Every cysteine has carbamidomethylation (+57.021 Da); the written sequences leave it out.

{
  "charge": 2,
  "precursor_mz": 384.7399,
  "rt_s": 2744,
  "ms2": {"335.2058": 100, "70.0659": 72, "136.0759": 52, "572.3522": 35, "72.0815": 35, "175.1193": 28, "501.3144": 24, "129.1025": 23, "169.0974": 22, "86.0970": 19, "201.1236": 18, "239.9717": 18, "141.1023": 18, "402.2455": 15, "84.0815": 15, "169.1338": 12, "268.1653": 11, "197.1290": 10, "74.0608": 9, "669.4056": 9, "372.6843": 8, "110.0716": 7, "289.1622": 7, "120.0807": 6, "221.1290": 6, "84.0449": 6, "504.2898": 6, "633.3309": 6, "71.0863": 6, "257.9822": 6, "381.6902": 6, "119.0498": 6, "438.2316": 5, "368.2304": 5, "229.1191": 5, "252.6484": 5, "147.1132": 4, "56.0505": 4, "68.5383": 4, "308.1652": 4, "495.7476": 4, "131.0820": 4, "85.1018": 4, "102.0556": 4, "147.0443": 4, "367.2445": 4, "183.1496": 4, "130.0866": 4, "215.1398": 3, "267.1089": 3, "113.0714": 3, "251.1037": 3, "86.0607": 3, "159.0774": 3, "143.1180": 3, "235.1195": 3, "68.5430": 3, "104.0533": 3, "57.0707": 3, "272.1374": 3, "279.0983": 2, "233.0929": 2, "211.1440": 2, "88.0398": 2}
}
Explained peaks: y1 +R 175.1193; y5 572.3522; y6 +P 669.4056; y6^2 335.2058; b2 +VP 197.1290; a2 169.1338; immonium P 70.0659; immonium V 72.0815; immonium T 74.0608; immonium K-NH3 84.0815
Candidates, best first:
  VPKATPR, probability 55%
  VPAKTPR, probability 5%
  something else, probability 40%
Measured neutral mass: 767.465 Da

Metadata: The analysed material came from Staphylococcus aureus. Proteolysis was carried out with trypsin.